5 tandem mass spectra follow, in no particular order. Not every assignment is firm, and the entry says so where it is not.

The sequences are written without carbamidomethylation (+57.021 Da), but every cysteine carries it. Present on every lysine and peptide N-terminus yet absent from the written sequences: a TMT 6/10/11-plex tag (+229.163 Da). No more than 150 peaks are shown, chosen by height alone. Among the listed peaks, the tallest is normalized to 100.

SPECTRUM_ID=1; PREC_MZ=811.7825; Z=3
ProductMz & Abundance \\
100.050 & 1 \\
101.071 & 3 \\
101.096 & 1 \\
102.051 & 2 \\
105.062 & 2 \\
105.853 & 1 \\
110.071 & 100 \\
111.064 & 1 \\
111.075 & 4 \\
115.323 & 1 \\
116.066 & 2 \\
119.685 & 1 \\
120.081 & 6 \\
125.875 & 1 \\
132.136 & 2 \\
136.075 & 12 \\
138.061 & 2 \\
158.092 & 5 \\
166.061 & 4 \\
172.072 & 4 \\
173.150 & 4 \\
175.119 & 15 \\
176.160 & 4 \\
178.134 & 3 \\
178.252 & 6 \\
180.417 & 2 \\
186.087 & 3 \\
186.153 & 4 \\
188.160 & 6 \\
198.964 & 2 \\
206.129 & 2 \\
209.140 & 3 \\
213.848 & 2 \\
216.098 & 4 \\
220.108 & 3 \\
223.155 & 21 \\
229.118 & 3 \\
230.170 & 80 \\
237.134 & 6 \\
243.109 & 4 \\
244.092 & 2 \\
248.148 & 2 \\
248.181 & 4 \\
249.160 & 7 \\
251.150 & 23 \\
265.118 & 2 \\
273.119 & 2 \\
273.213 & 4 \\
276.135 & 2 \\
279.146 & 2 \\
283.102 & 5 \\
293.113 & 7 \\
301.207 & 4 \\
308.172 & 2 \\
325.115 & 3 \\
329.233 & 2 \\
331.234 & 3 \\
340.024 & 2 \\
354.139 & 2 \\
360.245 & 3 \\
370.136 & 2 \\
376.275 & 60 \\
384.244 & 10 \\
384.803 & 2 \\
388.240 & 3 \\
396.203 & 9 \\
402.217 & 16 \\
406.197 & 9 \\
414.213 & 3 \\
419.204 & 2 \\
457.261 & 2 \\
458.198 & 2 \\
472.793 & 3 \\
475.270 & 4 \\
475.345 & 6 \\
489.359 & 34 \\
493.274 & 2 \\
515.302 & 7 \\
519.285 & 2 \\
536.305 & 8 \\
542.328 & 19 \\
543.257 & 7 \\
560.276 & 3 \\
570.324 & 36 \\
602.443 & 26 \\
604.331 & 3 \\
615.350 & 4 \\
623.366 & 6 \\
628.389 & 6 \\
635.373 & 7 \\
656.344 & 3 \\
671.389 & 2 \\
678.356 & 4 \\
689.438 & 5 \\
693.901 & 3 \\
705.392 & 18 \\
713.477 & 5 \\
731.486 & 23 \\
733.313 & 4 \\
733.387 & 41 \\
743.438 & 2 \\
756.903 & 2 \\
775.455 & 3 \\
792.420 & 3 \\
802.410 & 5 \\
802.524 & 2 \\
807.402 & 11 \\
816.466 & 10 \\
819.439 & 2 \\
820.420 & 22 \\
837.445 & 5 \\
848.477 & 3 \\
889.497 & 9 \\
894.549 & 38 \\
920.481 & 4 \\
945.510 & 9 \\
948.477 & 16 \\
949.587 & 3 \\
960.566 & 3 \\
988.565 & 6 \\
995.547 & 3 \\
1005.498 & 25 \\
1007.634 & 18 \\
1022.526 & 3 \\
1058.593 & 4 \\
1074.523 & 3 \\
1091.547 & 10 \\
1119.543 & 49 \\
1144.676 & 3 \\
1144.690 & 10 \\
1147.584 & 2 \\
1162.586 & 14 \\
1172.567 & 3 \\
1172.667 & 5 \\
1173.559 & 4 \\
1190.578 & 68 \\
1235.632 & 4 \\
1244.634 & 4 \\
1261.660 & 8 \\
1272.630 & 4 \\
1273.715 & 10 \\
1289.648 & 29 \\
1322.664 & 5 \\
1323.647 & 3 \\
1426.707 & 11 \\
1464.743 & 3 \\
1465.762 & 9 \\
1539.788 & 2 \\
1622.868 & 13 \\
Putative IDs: {"PGWYSQGNAVHLYELLK": "99%"}
Calculated monoisotopic mass: 2432.3258 Da; Matched intensity: 70%; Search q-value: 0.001; Protein match: 5'-nucleotidase domain-containing protein 1 (NT5DC1, Q5TFE4); Position in protein: 282-298; Precursor neutral mass: 2432.326 Da
Fragment matches:
immonium Q	101.071
immonium H	110.071
immonium H 13C	111.075
immonium Y	136.075
QG-CO internal	158.092
GN internal	172.072
QG internal	186.087
VH-CO internal	209.140
SQ internal	216.098
HL-CO internal	223.155
cleaved tag	230.170
VH internal	237.134
GNA internal	243.109
HL internal	251.150
YE-CO internal	265.118
SQG internal	273.119
YE internal	293.113
AVH internal	308.172
y1	376.275
b2	384.244
LYE internal	406.197
HLY internal	414.213
y2	489.359
LYEL internal	519.285
a3	542.328
HLYE internal	543.257
b3	570.324
y3	602.443
a4	705.392
y4-H2O	713.477
y4	731.486
b4	733.387
y11++	743.438
a5	792.420
b5-H2O	802.410
b5	820.420
y5	894.549
a6	920.481
b6	948.477
b7	1005.498
y6	1007.634
a8	1091.547
b8	1119.543
y7	1144.690
a9	1162.586
b9-H2O	1172.567
b9-NH3	1173.559
b9	1190.578
a10	1261.660
b10-NH3	1272.630
b10	1289.648
b11	1426.707
b12	1539.788

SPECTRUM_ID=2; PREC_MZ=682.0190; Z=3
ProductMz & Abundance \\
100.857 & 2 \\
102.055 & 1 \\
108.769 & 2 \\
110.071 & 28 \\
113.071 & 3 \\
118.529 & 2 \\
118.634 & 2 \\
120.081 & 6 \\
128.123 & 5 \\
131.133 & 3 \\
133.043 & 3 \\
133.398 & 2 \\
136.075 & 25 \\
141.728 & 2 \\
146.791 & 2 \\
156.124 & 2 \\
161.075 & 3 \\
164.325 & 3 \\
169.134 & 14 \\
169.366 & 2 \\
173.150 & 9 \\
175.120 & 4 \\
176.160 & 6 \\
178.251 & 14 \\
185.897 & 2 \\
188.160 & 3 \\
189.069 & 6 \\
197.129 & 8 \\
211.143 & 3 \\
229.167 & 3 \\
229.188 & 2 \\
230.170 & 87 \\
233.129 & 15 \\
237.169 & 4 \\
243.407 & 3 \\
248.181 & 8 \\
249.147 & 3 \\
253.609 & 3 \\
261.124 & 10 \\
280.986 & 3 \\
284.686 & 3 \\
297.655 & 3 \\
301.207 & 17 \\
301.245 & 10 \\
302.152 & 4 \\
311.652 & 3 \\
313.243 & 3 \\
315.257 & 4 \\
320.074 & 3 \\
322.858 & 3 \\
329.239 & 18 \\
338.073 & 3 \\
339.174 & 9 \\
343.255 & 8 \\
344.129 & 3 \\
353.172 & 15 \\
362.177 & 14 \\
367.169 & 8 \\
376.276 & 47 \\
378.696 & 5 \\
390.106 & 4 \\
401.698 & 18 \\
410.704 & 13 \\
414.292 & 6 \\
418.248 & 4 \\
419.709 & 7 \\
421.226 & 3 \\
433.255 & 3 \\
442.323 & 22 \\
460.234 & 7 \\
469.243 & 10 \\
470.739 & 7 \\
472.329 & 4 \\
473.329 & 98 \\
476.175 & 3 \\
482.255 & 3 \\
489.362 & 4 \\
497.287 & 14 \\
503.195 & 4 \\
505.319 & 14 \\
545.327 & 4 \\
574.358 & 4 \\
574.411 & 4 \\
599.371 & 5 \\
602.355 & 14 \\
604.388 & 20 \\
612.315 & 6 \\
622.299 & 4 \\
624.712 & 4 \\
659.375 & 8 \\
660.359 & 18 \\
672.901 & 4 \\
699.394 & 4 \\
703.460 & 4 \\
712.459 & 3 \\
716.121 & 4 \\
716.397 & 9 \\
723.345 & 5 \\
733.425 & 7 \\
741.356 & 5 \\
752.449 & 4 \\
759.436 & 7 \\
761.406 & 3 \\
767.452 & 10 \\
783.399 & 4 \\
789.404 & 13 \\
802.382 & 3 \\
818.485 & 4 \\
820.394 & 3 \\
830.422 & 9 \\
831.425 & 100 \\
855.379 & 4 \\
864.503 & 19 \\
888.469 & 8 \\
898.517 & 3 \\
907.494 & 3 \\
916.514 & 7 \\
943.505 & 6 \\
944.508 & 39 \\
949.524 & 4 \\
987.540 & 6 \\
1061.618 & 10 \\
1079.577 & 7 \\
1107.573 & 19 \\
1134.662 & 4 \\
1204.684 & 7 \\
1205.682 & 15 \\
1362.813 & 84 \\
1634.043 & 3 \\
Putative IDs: {"VLCGGDIYVPEDPK, carrying an aluminium ion in place of three protons (+23.958 Da) at an undetermined site": "90%"}
Protein match: 4-trimethylaminobutyraldehyde dehydrogenase (ALDH9A1, P49189); Position in protein: 353-366; Precursor neutral mass: 2043.035 Da
Fragment matches:
immonium E	102.055
tag reporter	128.123
tag reporter	131.133
immonium C(cam)	133.043
immonium Y	136.075
VP-CO internal	169.134
VP internal	197.129
cleaved tag	230.170
y2++	237.169
y3-H2O++	297.655
a1	301.245
b1	329.239
y4-H2O++	362.177
y1	376.276
CGGD internal	390.106
y5-H2O++	410.704
y5++	419.709
b2	442.323
y6-H2O++	460.234
y6++	469.243
y2	473.329
a3	574.358
b3	602.355
y3	612.315
b4	659.375
b5	716.397
y4-H2O	723.345
y4	741.356
y5-H2O	820.394
b6	831.425
a7	916.514
b7	944.508
a8	1079.577
b8	1107.573

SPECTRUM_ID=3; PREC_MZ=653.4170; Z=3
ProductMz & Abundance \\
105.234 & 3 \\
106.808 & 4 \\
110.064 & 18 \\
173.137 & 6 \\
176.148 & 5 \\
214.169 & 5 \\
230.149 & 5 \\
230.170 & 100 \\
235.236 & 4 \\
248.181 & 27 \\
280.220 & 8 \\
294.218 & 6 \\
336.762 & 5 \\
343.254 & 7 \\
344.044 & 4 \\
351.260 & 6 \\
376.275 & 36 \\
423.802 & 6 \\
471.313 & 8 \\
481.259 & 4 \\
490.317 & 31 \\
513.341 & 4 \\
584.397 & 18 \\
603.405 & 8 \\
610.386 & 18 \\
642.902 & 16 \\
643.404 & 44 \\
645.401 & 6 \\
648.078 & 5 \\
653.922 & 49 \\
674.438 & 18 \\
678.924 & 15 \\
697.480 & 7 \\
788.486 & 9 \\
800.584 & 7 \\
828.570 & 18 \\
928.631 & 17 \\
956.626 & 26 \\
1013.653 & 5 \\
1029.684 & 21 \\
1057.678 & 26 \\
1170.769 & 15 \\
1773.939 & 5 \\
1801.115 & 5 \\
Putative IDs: {"KLQQTLNALNK": "99%"}
Calculated monoisotopic mass: 1957.2293 Da; Matched intensity: 53%; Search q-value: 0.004; Protein match: Ras GTPase-activating-like protein IQGAP2 (IQGAP2, Q13576); Position in protein: 1420-1430; Precursor neutral mass: 1957.229 Da
Fragment matches:
cleaved tag	230.170
b1++	294.218
y1	376.275
y2	490.317
y3	603.405
b7++	642.902
y4	674.438
y5	788.486
a3	800.584
b3	828.570
a4	928.631
b4	956.626
a5	1029.684
b5	1057.678
b6	1170.769

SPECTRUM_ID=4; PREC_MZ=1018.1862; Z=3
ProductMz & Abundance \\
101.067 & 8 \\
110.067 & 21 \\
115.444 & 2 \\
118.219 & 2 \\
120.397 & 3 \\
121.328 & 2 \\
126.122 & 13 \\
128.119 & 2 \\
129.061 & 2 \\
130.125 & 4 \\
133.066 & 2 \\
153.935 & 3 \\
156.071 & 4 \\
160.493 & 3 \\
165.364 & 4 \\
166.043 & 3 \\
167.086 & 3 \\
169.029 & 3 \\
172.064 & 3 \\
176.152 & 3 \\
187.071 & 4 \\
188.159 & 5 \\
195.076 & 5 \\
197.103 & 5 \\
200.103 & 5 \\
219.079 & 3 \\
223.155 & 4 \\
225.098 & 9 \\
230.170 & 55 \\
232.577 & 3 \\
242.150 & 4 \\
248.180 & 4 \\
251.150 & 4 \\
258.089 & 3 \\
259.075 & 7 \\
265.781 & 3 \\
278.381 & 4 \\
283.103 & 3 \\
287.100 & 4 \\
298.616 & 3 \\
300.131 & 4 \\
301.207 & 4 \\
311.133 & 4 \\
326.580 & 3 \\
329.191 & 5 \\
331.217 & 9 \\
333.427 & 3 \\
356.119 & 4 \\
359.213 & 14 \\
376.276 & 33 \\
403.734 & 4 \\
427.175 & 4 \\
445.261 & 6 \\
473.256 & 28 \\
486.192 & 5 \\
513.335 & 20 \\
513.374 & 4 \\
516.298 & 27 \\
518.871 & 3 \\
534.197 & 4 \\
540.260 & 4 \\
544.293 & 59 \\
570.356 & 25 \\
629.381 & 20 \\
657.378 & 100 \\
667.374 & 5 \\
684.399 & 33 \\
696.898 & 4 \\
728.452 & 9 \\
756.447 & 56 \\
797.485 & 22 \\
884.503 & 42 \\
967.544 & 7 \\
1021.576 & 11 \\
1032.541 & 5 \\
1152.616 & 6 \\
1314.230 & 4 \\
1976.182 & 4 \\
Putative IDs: {"ENALVQM[+15.9949]ADGNQAQLAMSHLNGHK at M+1": "65%", "ENALVQM[+15.9949]ADGN[+0.9840]QAQLAMSHLNGHK": "20%", "ENALVQM[+15.9949]ADGNQ[+0.9840]AQLAMSHLNGHK": "5%", "ENALVQM[+15.9949]ADGNQAQ[+0.9840]LAMSHLNGHK": "5%"}
Deamidation and a 13C precursor both add about 1 Da.
Protein match: Polypyrimidine tract-binding protein 1 (PTBP1, P26599); Position in protein: 401-424; Precursor neutral mass: 3051.537 Da (M+1 peak)
Fragment matches (first sequence):
tag reporter	126.122
AD internal	187.071
SH-CO internal	197.103
QA internal	200.103
M[+15.9949]A internal	219.079
HL-CO internal	223.155
SH internal	225.098
cleaved tag	230.170
QL internal	242.150
HL internal	251.150
DGN internal	287.100
GNQ internal	300.131
a1	331.217
b1	359.213
y1	376.276
AMSH internal	427.175
a2	445.261
b2	473.256
y2	513.335
a3	516.298
b3	544.293
y3	570.356
a4	629.381
b4	657.378
y4-NH3	667.374
y4	684.399
a5	728.452
b5	756.447
y5	797.485
b6	884.503
b7-CH4SO	967.544
y7	1021.576
y8	1152.616

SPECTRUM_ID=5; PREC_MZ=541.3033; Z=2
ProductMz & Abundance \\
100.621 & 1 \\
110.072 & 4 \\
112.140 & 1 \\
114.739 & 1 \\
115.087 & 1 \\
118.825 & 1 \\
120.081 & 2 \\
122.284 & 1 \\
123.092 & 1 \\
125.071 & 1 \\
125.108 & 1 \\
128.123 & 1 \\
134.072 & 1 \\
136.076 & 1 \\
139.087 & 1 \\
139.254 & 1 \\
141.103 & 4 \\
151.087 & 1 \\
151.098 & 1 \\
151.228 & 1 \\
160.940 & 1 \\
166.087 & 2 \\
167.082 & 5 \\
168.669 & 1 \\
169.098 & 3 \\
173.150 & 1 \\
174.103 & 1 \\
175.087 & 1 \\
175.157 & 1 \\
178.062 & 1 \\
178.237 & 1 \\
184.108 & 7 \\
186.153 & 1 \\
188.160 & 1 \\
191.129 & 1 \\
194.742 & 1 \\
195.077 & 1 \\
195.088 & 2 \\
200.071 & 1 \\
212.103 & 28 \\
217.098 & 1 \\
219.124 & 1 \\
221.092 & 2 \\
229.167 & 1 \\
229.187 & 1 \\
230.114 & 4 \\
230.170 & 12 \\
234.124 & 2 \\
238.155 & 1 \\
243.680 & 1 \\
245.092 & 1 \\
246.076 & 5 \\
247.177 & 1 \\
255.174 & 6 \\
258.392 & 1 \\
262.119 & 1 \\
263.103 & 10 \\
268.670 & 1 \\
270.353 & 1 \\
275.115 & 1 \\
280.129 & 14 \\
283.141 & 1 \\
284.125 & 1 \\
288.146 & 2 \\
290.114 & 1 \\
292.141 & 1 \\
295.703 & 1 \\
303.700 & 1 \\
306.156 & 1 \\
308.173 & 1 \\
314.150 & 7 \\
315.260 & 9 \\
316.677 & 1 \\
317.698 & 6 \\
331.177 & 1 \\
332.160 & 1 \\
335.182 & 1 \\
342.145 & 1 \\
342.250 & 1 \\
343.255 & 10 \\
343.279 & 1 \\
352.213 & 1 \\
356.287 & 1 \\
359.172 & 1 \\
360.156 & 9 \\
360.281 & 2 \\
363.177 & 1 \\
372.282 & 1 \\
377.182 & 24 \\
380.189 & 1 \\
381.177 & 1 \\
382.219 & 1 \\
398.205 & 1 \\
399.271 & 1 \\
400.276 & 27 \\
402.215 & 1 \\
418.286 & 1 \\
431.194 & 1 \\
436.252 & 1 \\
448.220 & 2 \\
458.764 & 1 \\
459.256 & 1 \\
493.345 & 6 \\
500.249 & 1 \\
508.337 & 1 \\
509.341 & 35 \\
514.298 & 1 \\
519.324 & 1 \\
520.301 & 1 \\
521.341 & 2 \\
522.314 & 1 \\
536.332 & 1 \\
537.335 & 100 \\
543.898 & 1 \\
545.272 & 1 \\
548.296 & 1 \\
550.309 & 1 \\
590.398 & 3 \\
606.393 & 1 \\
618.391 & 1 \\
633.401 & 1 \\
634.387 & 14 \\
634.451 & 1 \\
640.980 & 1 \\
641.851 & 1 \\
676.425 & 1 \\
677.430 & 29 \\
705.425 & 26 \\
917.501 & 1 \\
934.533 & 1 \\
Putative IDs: {"IGHPAPNF": "99%"}
Calculated monoisotopic mass: 1080.5919 Da; Matched intensity: 83%; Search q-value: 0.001; Protein match: Peroxiredoxin-1 (PRDX1, Q06830); Position in protein: 8-15; Precursor neutral mass: 1080.592 Da
Fragment matches:
immonium H	110.072
immonium F	120.081
tag reporter	128.123
PA-CO internal	141.103
y1	166.087
PA internal	169.098
PN-CO internal	184.108
GH internal	195.088
PN internal	212.103
cleaved tag	230.170
y2-H2O	262.119
y2-NH3	263.103
y2	280.129
APN internal	283.141
GHP internal	292.141
HPA internal	306.156
a1	315.260
b4++	317.698
b1	343.255
y3-H2O	359.172
y3-NH3	360.156
GHPA internal	363.177
a2	372.282
y3	377.182
b2	400.276
y4-NH3	431.194
y4	448.220
b7++	458.764
a3	509.341
b3-H2O	519.324
b3	537.335
y5	545.272
a4	606.393
b4	634.387
a5	677.430
b5	705.425

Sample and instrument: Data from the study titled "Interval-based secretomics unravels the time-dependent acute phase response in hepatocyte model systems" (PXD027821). The sample was prepared from Homo sapiens. Protease used: trypsin. Spectrometer: Q Exactive.